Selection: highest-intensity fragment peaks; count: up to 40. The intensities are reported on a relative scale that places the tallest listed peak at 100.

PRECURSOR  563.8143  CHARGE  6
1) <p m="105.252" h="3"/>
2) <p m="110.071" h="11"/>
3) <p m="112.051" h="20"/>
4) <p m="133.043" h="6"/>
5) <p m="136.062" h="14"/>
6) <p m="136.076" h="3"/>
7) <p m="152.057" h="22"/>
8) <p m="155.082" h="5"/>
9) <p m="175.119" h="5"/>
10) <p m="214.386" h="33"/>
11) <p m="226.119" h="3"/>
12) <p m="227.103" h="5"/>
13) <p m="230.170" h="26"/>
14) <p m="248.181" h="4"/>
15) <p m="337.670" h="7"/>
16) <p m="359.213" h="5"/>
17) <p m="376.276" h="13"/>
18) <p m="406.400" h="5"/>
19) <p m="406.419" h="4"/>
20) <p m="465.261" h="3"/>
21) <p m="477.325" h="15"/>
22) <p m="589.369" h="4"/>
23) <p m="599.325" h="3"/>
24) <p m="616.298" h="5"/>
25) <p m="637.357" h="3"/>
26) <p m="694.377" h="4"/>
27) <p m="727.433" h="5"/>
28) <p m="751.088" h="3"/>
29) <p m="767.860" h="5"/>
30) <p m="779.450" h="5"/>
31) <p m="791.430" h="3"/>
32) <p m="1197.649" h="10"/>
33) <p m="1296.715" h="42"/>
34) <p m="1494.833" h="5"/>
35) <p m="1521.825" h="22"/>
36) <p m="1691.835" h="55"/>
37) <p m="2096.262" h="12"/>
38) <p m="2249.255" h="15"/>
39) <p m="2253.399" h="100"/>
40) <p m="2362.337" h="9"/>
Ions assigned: 376.276 is y1 | 477.325 is y2 | 637.357 is y3 | 694.377 is y4 | 791.430 is y5 | 359.213 is b1 | 616.298 is b3 | 1197.649 is b6 | 599.325 is b6^2 | 1296.715 is b7 | 465.261 is b8^3 | 1521.825 is b9 | 727.433 is int PGNTK[+229.1629] | 110.071 is immonium H | 133.043 is immonium C(cam) | 230.170 is whole tag
Candidate peptides:
1. [+229.1629]-EPC[+57.0215]HSK[+229.1629]VPQPGNTK[+229.1629]IPEPGC[+57.0215]TK[+229.1629] - confident, 99%
Error: +0.4 ppm
Matched intensity: 34%
Bonds covered: 11 of 21
Protein match: Small proline-rich protein 3 (SPRR3, Q9UBC9)
Location: 39-60
Neutral mass: 3376.842 Da
Residues whose order the peaks leave open: P2-C3, H4-K6, P10-E17

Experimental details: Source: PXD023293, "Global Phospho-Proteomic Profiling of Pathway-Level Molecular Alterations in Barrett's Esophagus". The biological source of the sample is Homo sapiens. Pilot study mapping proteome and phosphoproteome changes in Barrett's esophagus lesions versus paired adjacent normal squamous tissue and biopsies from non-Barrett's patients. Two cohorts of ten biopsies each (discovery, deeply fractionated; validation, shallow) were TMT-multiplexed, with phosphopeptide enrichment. Sample conditions: material: esophageal biopsy; multiplexed: Barrett's esophagus, paired adjacent normal and non-Barrett's control biopsies. The protein sample was treated with trypsin for digestion. Instrument: Q Exactive HF-X. Where isotope peaks gave a fragment's charge, it was converted to its singly charged m/z.